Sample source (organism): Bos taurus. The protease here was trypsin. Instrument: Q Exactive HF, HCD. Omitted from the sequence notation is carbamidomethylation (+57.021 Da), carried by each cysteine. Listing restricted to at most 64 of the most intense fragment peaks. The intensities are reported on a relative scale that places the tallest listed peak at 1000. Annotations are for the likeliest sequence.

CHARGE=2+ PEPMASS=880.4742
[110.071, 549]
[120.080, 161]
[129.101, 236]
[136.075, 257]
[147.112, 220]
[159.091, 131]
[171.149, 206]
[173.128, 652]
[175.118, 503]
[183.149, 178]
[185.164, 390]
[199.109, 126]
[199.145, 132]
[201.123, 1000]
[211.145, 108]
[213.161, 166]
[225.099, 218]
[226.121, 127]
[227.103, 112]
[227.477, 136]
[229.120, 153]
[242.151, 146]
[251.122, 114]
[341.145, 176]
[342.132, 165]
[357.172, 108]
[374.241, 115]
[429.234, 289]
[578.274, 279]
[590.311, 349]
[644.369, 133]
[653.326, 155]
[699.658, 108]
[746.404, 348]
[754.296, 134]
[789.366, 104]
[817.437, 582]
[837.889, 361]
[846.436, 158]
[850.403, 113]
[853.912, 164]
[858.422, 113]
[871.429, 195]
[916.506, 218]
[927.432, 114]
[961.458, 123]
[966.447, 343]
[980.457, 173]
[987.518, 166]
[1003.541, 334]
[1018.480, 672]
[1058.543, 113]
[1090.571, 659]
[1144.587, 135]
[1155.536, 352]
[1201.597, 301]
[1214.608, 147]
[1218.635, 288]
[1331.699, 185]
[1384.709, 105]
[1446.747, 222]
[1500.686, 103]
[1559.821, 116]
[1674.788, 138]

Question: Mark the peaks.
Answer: 129.101 y1-H2O; 147.112 y1; 173.128 a2; 201.123 b2; 374.241 y3; 429.234 b4; 590.311 y5; 746.404 y7; 817.437 y8; 916.506 y9; 1003.541 y10; 1090.571 y11; 1201.597 y12-NH3; 1218.635 y12; 1331.699 y13; 1446.747 y14; 1559.821 y15

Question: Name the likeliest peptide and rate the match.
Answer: TVLDLQSSVAGVSENLK (99%)

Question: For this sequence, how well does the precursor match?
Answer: Expected m/z 880.4754; deviation -1.4 ppm.

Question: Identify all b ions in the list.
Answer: b2 and b4.